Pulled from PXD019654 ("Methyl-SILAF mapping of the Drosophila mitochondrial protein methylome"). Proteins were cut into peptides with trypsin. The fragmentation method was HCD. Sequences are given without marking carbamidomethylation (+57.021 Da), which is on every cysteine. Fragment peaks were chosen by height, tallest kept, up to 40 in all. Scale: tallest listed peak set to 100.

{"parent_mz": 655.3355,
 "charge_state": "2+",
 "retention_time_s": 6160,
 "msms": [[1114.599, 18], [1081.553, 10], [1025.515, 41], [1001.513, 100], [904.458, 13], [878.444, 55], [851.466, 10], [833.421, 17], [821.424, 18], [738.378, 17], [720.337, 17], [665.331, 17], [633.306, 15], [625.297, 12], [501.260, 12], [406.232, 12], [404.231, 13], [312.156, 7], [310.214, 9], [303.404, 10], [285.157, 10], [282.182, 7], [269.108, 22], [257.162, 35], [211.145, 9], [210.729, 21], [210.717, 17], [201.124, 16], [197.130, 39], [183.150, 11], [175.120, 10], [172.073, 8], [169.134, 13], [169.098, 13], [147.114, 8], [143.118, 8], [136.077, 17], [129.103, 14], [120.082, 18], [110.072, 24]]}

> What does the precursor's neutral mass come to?
Neutral mass = 2 × (m/z − 1.00728) = 1308.656 Da.

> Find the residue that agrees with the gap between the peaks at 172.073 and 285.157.
A difference of 113.084 is observed; it matches leucine or isoleucine (L/I), residue mass 113.084.

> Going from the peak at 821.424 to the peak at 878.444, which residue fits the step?
The spacing comes out at 57.020. That corresponds to glycine (G), residue mass 57.021.

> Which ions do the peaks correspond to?
y1 +K 147.114
y4 +STA 406.232
y6 +MQ 665.331
y8 +GV 821.424
y9 +G 878.444
y10 +F 1025.515
b3 +GGG 172.073
b4 +L 285.157
y1-H2O 129.103
y2-NH3 201.124
a4 257.162
immonium F 120.082

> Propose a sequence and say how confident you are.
{"GGGLFGGVMQSTAK": 0.99}
Probably mixed in: VPLPALSPTMER, 2+, precursor 655.86. Ions: y1 175.120, b2 197.130, b3 310.214, y5 633.306, y6 720.337, y7 833.421, y8 904.458, y9 1001.513, y10 1114.599